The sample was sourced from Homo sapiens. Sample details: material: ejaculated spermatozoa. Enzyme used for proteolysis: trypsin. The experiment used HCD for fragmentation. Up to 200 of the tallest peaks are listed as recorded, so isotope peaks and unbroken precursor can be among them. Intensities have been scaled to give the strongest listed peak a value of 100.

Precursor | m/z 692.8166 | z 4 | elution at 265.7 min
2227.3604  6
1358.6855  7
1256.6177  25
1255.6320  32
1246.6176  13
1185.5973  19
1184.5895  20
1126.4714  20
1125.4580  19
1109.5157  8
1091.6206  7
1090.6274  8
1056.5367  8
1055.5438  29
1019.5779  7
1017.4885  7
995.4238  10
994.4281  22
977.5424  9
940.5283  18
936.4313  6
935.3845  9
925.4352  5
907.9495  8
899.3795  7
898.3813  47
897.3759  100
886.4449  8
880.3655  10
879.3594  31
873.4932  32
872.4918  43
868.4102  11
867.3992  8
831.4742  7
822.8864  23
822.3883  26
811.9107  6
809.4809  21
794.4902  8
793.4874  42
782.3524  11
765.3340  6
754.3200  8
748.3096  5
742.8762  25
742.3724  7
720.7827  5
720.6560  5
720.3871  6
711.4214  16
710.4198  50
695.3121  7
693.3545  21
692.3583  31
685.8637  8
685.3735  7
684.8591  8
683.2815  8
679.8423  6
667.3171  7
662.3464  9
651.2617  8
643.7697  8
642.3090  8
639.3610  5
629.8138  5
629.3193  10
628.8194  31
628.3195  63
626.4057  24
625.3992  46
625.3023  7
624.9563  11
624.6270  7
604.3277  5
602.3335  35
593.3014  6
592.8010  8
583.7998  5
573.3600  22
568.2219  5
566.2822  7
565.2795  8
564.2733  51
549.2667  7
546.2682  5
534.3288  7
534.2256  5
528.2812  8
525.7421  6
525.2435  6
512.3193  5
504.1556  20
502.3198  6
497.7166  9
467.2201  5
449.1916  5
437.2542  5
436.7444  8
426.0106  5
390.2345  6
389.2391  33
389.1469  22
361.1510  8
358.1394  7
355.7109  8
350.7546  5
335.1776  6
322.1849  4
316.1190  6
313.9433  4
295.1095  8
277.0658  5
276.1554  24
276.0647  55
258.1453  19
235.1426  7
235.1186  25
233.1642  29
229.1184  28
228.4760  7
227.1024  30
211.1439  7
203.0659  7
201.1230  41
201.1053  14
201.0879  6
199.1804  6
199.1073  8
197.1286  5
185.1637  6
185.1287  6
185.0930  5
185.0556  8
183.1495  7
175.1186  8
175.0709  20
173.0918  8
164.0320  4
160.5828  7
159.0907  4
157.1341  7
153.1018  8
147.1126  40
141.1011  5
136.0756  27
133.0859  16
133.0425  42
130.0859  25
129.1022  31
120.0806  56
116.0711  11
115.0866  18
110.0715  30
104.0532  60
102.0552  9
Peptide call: N(+0.98)SMPHTLDPMC(+57.02)DIAEDMVHAILEK, probability 0.99
Modifications: deamidation on N1 and carbamidomethylation on C11
Formula: C116H186N30O40S4
Matched intensity: 58%
Bond coverage: 19 of 23
Protein match: Fibrous sheath-interacting protein 2 (FSIP2, Q5CZC0)
Species: Homo sapiens
Residues the ladder does not order: N1-S2, M3-H5, T6-L7
Marked peaks: 102.0552: imm E | 104.0532: imm M | 110.0715: imm H | 129.1022: y1-H2O | 130.0859: y1-NH3 | 133.0425: imm C(cam) | 147.1126: y1 | 157.1341: internal IA-CO | 173.0918: internal AE-CO | 175.0709: a2 | 185.0556: b2-H2O | 185.1287: internal IA | 201.0879: internal AE | 201.1230: internal LD-CO | 203.0659: b2 | 229.1184: internal LD | 235.1186: internal PH | 258.1453: y2-H2O | 276.0647: internal C(+57.02)D | 276.1554: y2 | 277.0658: internal C(+57.02)D isotope | 322.1849: internal HAI | 355.7109: y6++ | 389.1469: internal C(+57.02)DI | 389.2391: y3 | 449.1916: b8++ | 467.2201: internal HTLD | 497.7166: b9++ | 502.3198: y4 | 504.1556: internal DPMC(+57.02) | 528.2812: y9++ | 564.2733: internal PHTLD | 565.2795: internal PHTLD isotope | 568.2219: b5 | 573.3600: y5 | 583.7998: y10-H2O++ | 592.8010: y10++ | 593.3014: y10++ isotope | 624.6270: y16+++ | 624.9563: y16+++ isotope | 628.3195: y11++ | 628.8194: y11++ isotope | 629.3193: y11++ 2nd isotope | 651.2617: b6-H2O | 684.8591: y12++ | 710.4198: y6 | 711.4214: y6 isotope | 742.3724: y13++ | 748.3096: b13-H2O++ | 782.3524: b7 | 809.4809: y7 | 822.3883: y14++ | 822.8864: y14++ isotope | 879.3594: b8-H2O | 880.3655: b8-H2O isotope | 897.3759: b8 | 898.3813: b8 isotope | 899.3795: b8 2nd isotope | 936.4313: y16++ | 940.5283: y8 | 994.4281: b9 | 995.4238: b9 isotope | 1055.5438: y9 | 1125.4580: b10 | 1184.5895: y10 | 1185.5973: y10 isotope | 1255.6320: y11